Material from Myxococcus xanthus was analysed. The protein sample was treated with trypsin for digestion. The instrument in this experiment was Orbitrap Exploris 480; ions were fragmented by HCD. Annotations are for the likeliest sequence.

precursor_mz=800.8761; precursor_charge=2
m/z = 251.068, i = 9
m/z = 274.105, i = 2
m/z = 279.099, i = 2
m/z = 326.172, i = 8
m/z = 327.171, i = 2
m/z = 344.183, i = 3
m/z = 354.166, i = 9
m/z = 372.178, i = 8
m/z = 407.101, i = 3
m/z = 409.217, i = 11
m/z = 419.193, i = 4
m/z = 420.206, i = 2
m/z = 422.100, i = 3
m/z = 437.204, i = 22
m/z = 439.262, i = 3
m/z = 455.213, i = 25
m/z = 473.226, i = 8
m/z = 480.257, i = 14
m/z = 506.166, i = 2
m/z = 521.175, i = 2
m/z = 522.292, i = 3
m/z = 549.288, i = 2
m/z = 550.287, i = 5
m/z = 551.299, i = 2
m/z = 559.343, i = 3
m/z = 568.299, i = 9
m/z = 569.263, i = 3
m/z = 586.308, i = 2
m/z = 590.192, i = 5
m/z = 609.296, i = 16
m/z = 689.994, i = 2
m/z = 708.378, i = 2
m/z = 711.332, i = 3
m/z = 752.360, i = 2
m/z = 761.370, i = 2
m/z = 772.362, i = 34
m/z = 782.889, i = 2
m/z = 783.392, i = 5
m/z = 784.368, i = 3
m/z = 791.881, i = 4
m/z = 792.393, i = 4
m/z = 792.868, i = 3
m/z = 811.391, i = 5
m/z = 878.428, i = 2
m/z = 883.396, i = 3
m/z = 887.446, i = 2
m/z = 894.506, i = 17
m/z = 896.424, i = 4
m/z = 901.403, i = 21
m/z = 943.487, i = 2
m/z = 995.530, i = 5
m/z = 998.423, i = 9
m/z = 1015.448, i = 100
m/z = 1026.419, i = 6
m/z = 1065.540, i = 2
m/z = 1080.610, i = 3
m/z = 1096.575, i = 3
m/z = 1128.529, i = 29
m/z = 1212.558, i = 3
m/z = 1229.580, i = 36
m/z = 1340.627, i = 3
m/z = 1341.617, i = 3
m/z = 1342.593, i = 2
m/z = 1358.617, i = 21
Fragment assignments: {"y3": 409.217, "y4": 480.257, "y5": 609.296, "y6": 772.362, "y7": 901.403, "y8": 1015.448, "y9": 1128.529, "y10": 1229.580, "y11": 1358.617, "b3": 372.178, "b4": 473.226, "b5": 586.308, "y7-H2O": 883.396, "y8-NH3": 998.423, "y10-NH3": 1212.558, "y11-H2O": 1340.627, "b3-H2O": 354.166, "b4-H2O": 455.213, "b5-H2O": 568.299, "b7-H2O": 811.391, "a3": 344.183, "parent-H2O 2+": 791.881}
First choice: ELETINEYEAYAR (99%)
Modified residues: none
Monoisotopic mass: 1599.7417 Da
Precursor mass error: -2.5 ppm
Share of listed intensity explained: 69%
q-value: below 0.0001
Measured neutral mass: 1599.738 Da